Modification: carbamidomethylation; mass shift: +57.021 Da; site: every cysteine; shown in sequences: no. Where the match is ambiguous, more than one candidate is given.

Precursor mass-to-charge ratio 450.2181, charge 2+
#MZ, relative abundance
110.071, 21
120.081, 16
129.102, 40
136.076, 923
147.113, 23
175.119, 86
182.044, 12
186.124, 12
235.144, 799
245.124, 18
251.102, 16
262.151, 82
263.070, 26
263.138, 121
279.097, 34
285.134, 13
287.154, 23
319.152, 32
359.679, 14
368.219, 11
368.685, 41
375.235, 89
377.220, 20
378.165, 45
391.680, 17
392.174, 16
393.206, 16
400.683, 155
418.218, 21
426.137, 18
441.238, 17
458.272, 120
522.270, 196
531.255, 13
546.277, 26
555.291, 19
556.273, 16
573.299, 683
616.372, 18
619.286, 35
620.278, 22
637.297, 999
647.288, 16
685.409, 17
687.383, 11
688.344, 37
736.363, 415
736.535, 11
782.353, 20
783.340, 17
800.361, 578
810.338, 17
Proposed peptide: VYDM[Oxidation]LSR (very high)
Modified residues: oxidation on M4; Elemental formula: C38H62N10O13S; Mass error: -0.2 ppm; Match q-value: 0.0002
Peaks accounted for: 175.119 -> y1 +R, 262.151 -> y2 +S, 375.235 -> y3 +L, 522.270 -> y4 +M[Oxidation], 637.297 -> y5 +D, 319.152 -> y5++, 800.361 -> y6 +Y, 400.683 -> y6++, 263.138 -> b2 +VY, 378.165 -> b3 +D, 458.272 -> y4-CH4SO, 573.299 -> y5-CH4SO, 619.286 -> y5-H2O, 287.154 -> y5-CH4SO++, 736.363 -> y6-CH4SO, 782.353 -> y6-H2O, 783.340 -> y6-NH3, 368.685 -> y6-CH4SO++, 391.680 -> y6-H2O++, 392.174 -> y6-NH3++, 620.278 -> b5-H2O, 235.144 -> a2, 418.218 -> precursor-CH4SO++, 251.102 -> int YD-CO, 263.070 -> int DM[Oxidation], 279.097 -> int YD, 136.076 -> immonium Y

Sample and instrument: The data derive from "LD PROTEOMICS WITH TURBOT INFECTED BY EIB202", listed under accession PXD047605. Sampled organism(s): Scophthalmus maximus. Sample conditions: material: liver lipid droplets; time: 48 hours post-injection; treatment: PBS injection (control). The proteins had been digested by trypsin. MS instrument: Q Exactive HF | fragmentation: HCD.